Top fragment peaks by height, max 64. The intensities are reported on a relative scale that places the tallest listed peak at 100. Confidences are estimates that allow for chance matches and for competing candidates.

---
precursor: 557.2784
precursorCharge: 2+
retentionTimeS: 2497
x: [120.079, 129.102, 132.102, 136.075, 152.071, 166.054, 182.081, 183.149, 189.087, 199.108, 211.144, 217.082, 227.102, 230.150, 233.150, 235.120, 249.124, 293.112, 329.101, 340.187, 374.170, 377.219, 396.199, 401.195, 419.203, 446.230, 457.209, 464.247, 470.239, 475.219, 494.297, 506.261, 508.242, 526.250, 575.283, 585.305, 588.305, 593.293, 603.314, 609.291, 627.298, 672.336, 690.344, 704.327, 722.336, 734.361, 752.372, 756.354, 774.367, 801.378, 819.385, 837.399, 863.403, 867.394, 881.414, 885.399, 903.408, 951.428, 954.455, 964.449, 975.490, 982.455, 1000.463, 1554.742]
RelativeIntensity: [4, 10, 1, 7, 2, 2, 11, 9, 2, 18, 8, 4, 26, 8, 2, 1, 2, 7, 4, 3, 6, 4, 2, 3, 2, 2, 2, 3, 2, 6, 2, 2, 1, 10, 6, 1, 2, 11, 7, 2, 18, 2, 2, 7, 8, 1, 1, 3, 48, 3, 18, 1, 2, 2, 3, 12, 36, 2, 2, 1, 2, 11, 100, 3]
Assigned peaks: y1 182.081 | y4 526.250 | y5 627.298 | y6 774.367 | y7 903.408 | y8 1000.463 | b2 211.144 | b3 340.187 | b5 588.305 | y2-H2O 293.112 | y4-H2O 508.242 | y5-H2O 609.291 | y6-H2O 756.354 | y7-H2O 885.399 | y8-H2O 982.455 | a2 183.149 | internal SE-CO 189.087 | internal PE-CO 199.108 | internal SE 217.082 | internal PE 227.102 | internal TK 230.150 | internal FT 249.124 | internal PEF 374.170 | internal FTK 377.219 | internal FTKS 464.247 | internal PEFT 475.219 | internal EFTK 506.261 | internal PEFTK 603.314 | internal PEFTKS 690.344 | imm F 120.079 | imm Y 136.075
Putative IDs: {"LPEFTKSEY": "99%"}
Modified residues: none
Formula: C52H76N10O17
Precursor mass error: +2.9 ppm
Intensity explained: 77%
Protein's organism: Homo sapiens
Residues the ladder does not order: K6-E8

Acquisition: In terms of species, the sample is from Homo sapiens. The study identifies influenza B virus peptides presented by HLA-B*07:02, -B*08:01 and -B*35:01, using C1R B-lymphoblastoid cells transfected with each allele, infected with influenza B or left uninfected, and profiling HLA class I immunopeptidomes. This deposit holds the uninfected C1R.B*07:02 and C1R.B*35:01 samples, each split into 9 peptide fraction pools. Note that the peptides were measured with no protease digestion. Acquisition was done on Q Exactive.